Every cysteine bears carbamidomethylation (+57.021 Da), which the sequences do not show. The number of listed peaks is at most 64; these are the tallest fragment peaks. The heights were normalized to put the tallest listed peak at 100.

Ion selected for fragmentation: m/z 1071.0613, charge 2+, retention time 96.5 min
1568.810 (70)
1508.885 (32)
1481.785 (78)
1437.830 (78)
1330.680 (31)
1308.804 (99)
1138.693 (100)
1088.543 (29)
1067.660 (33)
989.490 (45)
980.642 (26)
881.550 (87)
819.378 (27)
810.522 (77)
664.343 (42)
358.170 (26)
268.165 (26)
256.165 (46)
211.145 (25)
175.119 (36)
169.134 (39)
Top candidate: QM(ox)QQTAEGLASVAPILQLAR, probability 90%
Chemical formula: C91H157N27O30S; Intensity explained: 43%; Cleavages seen: 6 of 19; Observed mass: 2140.108 Da
Fragment assignments: y1 +R = 175.119, y7 = 810.522, y10 +SVA = 1067.660, y11 +A = 1138.693, y13 +GL = 1308.804, y15 +AE = 1508.885, internal-PI = 211.145, internal-VAP = 268.165, internal-QQT = 358.170

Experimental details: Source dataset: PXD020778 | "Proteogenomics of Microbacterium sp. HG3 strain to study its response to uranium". Sample: Microbacterium sp. Experimental condition: strain: HG3. The proteins were cleaved with trypsin. The data come from Q Exactive HF.